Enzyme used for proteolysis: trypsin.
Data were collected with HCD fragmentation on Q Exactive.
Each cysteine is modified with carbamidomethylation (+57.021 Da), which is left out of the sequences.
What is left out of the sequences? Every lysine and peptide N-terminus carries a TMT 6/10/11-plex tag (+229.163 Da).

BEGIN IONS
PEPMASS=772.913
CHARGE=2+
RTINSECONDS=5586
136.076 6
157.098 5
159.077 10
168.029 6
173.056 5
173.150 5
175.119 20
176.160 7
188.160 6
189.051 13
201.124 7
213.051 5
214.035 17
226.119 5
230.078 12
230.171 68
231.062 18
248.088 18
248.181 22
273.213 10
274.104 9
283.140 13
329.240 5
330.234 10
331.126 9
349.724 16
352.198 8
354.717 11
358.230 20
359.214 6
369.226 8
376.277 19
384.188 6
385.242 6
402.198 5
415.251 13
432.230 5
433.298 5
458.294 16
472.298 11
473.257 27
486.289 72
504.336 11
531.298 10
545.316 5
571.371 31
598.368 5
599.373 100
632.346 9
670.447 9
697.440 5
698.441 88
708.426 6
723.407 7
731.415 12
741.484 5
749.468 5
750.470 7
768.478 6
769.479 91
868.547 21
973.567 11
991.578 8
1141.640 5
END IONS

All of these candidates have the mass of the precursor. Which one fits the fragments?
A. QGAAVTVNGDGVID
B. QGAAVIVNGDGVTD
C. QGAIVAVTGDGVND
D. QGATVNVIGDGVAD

QGAIVAVTGDGVND, listed as C.

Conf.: firm, 99%
Peak identities:
  248.088 y2
  358.230 b1
  415.251 b2
  486.289 b3
  599.373 b4
  698.441 b5
  769.479 b6
  868.547 b7
  1141.640 b10
  230.078 y2-H2O
  231.062 y2-NH3
  330.234 a1
  458.294 a3
  670.447 a5
  741.484 a6
  157.098 internal GV
  159.077 internal TG
  173.056 internal GD
  201.124 internal VT
  274.104 internal TGD
  331.126 internal TGDG
  230.171 intact tag